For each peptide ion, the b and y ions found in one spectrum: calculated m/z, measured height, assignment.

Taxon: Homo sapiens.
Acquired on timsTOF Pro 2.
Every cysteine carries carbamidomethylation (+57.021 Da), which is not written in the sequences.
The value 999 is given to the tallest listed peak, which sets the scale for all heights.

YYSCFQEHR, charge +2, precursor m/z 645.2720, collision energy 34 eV
312.178 754 y2
327.134 806 b2
569.279 386 y4
716.347 193 y5
876.378 456 y6
963.410 999 y7
1126.474 193 y8

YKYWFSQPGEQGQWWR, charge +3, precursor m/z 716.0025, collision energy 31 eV
292.166 256 b2
361.198 408 y2
394.692 408 b5^2+
430.712 426 y6^2+
455.229 158 b3
502.237 262 b7^2+
547.278 414 y3
572.270 999 y9^2+
636.299 292 y10^2+
641.308 67 b4
643.796 262 b10^2+
675.336 347 y4
732.358 201 y5
736.336 378 b12^2+
788.377 305 b5
846.389 183 y13^2+
860.416 463 y6
875.409 268 b6
986.444 189 b15^2+
989.459 299 y7
1003.467 280 b7
1046.480 67 y8
1143.533 566 y9
1157.542 335 b9
1271.592 201 y10
1286.584 61 b10
1358.624 61 y11

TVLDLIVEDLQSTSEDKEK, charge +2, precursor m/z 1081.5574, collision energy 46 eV
404.250 500 y3
429.234 232 b4
542.318 892 b5
655.403 999 b6
836.400 410 y7
923.432 606 y8
998.540 250 b9
1051.490 178 y9
1164.574 196 y10
1239.683 178 b11
1408.644 660 y12

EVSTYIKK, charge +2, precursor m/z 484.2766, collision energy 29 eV
229.118 16 b2
275.208 224 y2
316.150 16 b3
388.292 315 y3
417.198 16 b4
551.355 938 y4
652.403 368 y5
739.435 999 y6
821.440 45 b7
838.503 103 y7

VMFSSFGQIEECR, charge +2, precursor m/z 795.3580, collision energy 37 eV
231.116 459 b2
335.150 151 y2
378.185 396 b3
464.192 836 y3
465.217 157 b4
552.249 214 b5
593.235 993 y4
699.317 302 b6
706.319 440 y5
756.339 119 b7
834.377 459 y6
884.397 214 b8
891.399 999 y7
997.481 189 b9
1038.467 452 y8
1125.499 521 y9
1126.524 270 b10
1212.531 729 y10
1359.600 189 y11
1490.640 276 y12

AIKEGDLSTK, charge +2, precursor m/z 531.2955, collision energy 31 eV
313.223 652 b3
335.193 166 y3
448.277 472 y4
499.287 555 b5
563.304 624 y5
614.314 153 b6
620.325 999 y6
749.368 805 y7
814.430 486 b8
877.463 763 y8
990.547 278 y9

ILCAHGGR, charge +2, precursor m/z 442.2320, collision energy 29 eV
426.221 999 y4
497.258 500 y5
652.324 620 b6
657.289 603 y6
770.373 586 y7

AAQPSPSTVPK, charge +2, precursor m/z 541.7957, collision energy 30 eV
271.140 999 b3
343.234 821 y3
552.278 137 b6
628.366 301 y6
639.310 643 b7
715.398 329 y7
812.451 630 y8
940.510 137 y9

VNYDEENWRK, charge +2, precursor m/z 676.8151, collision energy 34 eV
214.119 508 b2
303.214 401 y2
377.182 375 b3
489.293 464 y3
492.209 651 b4
603.336 785 y4
621.251 214 b5
732.379 642 y5
861.421 419 y6
976.448 999 y7
1139.512 616 y8
1206.517 490 b9
1253.555 839 y9